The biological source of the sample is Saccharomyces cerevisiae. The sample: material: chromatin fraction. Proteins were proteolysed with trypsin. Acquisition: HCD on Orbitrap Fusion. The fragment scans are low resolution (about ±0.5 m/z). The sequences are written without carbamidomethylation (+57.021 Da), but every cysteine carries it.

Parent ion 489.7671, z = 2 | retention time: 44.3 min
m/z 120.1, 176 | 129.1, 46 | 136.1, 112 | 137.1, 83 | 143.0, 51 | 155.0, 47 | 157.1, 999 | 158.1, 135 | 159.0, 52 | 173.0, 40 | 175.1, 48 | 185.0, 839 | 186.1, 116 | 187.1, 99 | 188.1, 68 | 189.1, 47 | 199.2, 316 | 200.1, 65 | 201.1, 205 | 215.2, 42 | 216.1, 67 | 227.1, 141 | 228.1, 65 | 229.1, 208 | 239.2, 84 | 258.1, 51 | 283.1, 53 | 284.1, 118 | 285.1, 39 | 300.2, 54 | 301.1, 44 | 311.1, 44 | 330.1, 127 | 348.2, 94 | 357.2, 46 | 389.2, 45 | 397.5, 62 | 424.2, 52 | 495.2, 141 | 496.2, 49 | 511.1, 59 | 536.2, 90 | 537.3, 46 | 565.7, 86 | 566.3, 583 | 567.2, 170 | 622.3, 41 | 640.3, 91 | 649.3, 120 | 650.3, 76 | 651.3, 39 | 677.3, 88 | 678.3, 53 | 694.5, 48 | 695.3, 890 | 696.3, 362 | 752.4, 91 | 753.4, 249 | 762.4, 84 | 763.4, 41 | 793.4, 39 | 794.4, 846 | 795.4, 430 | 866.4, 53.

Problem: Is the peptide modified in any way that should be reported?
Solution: Yes, the peptide carries a heavy SILAC label on R8.

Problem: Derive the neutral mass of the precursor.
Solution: 977.520 Da, obtained as 2 × (m/z − 1.00728).

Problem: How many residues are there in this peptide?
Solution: The peptide has 8 residues.

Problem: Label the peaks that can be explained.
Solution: 348.2 y2, 495.2 y3, 566.3 y4, 695.3 y5, 794.4 y6, 284.1 b3, 330.1 y2-H2O, 677.3 y5-H2O, 157.1 a2, 185.0 y1 or b2, 120.1 immonium F, 136.1 immonium Y, 496.2 y3 iso1, 567.2 y4 iso1, 696.3 y5 iso1, 795.4 y6 iso1

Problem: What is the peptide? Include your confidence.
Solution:
* ALVEAFYR(+10) (confidence 99%)

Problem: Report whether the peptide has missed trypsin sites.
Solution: No missed cleavages.